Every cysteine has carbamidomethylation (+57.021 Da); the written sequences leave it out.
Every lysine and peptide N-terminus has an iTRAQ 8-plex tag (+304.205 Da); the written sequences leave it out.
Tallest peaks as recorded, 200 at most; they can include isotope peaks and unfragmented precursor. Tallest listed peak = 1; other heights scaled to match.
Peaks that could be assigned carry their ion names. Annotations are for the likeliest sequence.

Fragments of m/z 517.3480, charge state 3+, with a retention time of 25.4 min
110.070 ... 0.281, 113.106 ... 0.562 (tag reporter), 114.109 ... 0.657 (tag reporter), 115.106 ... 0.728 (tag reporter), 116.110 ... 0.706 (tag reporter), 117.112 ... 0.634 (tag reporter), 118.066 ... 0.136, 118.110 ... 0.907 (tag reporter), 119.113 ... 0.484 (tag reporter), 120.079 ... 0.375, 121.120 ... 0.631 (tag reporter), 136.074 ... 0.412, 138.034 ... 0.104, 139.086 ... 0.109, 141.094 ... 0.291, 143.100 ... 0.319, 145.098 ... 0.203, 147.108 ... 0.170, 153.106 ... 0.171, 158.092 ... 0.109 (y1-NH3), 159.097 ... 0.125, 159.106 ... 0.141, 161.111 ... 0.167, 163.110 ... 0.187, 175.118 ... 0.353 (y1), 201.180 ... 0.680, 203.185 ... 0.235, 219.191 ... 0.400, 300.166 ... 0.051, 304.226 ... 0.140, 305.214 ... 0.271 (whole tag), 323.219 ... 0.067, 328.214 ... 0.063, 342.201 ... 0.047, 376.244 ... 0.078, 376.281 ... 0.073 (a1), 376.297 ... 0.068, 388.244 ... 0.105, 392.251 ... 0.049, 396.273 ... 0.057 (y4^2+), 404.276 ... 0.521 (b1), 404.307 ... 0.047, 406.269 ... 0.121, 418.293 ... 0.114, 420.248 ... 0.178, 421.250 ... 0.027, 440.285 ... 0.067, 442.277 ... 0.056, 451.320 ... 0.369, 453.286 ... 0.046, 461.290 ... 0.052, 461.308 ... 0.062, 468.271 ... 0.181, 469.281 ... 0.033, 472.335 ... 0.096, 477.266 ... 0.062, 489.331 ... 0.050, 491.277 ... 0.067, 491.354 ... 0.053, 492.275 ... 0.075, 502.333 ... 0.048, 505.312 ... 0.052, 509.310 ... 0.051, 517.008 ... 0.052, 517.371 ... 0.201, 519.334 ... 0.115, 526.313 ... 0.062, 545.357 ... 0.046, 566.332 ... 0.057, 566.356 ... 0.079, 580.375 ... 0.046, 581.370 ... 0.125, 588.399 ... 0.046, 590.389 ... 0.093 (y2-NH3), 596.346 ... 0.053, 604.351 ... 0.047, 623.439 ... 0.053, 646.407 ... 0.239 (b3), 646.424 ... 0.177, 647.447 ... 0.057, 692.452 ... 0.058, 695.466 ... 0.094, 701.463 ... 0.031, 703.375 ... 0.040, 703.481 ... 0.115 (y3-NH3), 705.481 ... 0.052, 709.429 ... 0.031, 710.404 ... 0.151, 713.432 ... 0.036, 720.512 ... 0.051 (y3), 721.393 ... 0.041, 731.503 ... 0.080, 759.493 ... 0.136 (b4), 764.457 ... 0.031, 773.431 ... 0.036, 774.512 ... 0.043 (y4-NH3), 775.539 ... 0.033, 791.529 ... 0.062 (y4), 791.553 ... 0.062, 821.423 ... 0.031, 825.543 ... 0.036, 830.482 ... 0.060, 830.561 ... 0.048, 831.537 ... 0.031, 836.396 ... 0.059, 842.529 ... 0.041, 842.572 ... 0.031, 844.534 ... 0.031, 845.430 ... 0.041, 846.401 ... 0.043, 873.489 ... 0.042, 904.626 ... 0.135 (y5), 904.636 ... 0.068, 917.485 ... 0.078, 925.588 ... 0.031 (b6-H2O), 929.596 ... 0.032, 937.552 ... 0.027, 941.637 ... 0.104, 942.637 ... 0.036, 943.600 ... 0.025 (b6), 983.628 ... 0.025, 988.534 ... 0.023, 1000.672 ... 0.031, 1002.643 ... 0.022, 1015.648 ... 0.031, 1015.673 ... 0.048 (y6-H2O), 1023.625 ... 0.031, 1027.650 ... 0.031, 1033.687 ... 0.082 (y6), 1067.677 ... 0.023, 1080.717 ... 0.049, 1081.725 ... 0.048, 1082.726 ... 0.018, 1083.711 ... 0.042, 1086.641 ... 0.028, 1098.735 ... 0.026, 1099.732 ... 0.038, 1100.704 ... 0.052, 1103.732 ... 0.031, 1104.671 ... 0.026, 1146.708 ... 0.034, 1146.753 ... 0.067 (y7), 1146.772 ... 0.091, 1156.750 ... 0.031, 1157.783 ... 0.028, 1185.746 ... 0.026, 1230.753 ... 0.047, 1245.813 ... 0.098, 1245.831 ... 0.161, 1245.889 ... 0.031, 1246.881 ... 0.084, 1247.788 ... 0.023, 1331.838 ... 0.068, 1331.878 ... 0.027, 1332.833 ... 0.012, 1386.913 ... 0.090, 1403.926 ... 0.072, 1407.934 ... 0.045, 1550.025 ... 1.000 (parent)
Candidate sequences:
  VLELALKR (80%)
  VLEIAIKR (15%)

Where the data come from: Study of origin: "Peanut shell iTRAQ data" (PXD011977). The sample was sourced from Arachis hypogaea. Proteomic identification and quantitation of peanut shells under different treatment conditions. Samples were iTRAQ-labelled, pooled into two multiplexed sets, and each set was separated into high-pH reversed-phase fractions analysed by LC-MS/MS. Recorded for this sample: run type: fraction series; material: shell; extract: high-pH reversed-phase peptide fraction; itraq channels: mixed treatment conditions. The proteins underwent trypsin digestion. Instrument | TripleTOF 5600.